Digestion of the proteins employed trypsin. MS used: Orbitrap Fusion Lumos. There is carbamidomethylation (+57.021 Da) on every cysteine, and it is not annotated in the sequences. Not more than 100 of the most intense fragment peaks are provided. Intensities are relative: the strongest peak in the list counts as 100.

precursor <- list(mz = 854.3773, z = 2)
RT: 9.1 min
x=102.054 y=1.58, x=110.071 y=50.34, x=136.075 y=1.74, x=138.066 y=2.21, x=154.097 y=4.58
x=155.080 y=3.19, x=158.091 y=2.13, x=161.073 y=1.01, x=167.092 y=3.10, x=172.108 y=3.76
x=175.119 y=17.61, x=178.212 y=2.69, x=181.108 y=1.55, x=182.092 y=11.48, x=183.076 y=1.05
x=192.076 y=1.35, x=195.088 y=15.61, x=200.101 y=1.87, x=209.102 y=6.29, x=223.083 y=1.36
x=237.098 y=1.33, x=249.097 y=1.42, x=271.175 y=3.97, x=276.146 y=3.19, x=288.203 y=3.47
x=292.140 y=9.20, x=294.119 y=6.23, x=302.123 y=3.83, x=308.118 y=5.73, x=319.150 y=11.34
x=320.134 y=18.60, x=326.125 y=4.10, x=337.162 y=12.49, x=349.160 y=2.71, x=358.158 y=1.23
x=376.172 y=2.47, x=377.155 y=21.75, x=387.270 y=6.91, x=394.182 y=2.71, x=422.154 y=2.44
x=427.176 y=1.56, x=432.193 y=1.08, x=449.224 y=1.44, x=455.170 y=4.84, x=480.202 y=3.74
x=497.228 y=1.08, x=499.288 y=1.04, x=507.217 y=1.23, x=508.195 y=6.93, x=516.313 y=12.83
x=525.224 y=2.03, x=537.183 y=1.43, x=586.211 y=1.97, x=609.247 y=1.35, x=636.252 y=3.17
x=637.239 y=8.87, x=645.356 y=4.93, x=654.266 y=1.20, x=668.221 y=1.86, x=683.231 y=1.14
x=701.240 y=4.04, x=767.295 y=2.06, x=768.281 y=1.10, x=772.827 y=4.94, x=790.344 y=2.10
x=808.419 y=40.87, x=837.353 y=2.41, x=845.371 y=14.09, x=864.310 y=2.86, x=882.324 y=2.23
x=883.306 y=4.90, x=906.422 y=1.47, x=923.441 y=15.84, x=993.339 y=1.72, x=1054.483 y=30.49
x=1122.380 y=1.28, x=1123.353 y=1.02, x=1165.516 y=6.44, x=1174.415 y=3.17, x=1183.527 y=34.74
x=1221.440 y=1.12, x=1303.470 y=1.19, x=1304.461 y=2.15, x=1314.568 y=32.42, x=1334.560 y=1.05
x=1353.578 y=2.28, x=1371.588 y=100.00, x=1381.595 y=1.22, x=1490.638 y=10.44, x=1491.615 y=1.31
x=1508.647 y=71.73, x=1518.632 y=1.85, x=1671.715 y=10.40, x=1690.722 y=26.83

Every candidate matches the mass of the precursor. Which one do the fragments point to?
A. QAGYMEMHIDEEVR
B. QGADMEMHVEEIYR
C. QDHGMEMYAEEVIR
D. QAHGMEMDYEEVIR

Chosen: D (QAHGMEMDYEEVIR).

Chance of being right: 0.99
Assignments: 102.054 [imm E], 110.071 [imm H], 136.075 [imm Y], 158.091 [y1-NH3+], 167.092 [int HG-CO], 172.108 [a2+], 175.119 [y1+], 181.108 [int AH-CO], 182.092 [b2-H2O+], 183.076 [b2-NH3+], 195.088 [int HG], 200.101 [b2+], 209.102 [int AH], 271.175 [y2-NH3+], 288.203 [y2+], 319.150 [b3-H2O+], 320.134 [b3-NH3+], 326.125 [int HGM], 337.162 [b3+], 358.158 [int EEV], 376.172 [b4-H2O+], 377.155 [b4-NH3+], 387.270 [y3+], 394.182 [b4+], 422.154 [int YEE], 455.170 [int HGME], 497.228 [a5+], 499.288 [y4-NH3+], 507.217 [b5-H2O+], 508.195 [b5-NH3+], 516.313 [y4+], 525.224 [b5+], 537.183 [int DYEE], 636.252 [b6-H2O+], 637.239 [b6-NH3+], 645.356 [y5+], 654.266 [b6+], 767.295 [b7-H2O+], 768.281 [b7-NH3+], 790.344 [y13++], 808.419 [y6+], 845.371 [parent-H2O++], 882.324 [b8-H2O+], 883.306 [b8-NH3+], 906.422 [y7-NH3+], 923.441 [y7+], 1054.483 [y8+], 1165.516 [y9-H2O+], 1183.527 [y9+], 1303.470 [b11-H2O+], 1304.461 [b11-NH3+], 1314.568 [y10+], 1353.578 [y11-H2O+], 1371.588 [y11+], 1490.638 [y12-H2O+], 1491.615 [y12-NH3+], 1508.647 [y12+]